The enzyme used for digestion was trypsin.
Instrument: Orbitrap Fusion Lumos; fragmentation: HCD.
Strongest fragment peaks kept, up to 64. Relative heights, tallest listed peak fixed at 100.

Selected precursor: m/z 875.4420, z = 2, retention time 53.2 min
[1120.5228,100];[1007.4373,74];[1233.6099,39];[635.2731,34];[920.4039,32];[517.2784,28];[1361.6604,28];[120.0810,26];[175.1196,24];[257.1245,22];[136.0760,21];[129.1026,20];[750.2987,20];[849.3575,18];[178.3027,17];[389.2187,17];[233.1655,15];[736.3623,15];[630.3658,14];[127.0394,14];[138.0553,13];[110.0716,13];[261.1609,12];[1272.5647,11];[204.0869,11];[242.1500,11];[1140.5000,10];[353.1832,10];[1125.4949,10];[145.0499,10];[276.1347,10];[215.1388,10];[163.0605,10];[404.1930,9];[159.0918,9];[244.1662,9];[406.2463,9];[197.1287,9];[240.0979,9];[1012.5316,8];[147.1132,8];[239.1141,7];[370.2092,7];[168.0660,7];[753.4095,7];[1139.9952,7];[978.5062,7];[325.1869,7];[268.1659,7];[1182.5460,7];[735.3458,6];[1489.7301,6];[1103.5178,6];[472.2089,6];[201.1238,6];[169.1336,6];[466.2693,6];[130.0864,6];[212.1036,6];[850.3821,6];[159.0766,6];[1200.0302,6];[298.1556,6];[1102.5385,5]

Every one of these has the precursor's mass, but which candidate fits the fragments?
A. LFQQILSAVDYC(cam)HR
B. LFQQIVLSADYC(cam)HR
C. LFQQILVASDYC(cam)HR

A fits best. For the b and y ions, the match counts are 15 for A, 12 for B and 13 for C.

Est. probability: 99%
Labelled peaks: 110.0716 [immonium H]; 120.0810 [immonium F]; 136.0760 [immonium Y]; 159.0766 [int SA]; 175.1196 [y1]; 201.1238 [int LS]; 233.1655 [a2]; 242.1500 [int QI]; 257.1245 [int QQ]; 261.1609 [b2]; 276.1347 [int FQ]; 370.2092 [int QQI]; 389.2187 [b3]; 404.1930 [int FQQ]; 472.2089 [y3]; 517.2784 [b4]; 630.3658 [b5]; 635.2731 [y4]; 736.3623 [y12-H2O++]; 750.2987 [y5]; 849.3575 [y6]; 920.4039 [y7]; 1007.4373 [y8]; 1120.5228 [y9]; 1233.6099 [y10]; 1361.6604 [y11]; 1489.7301 [y12]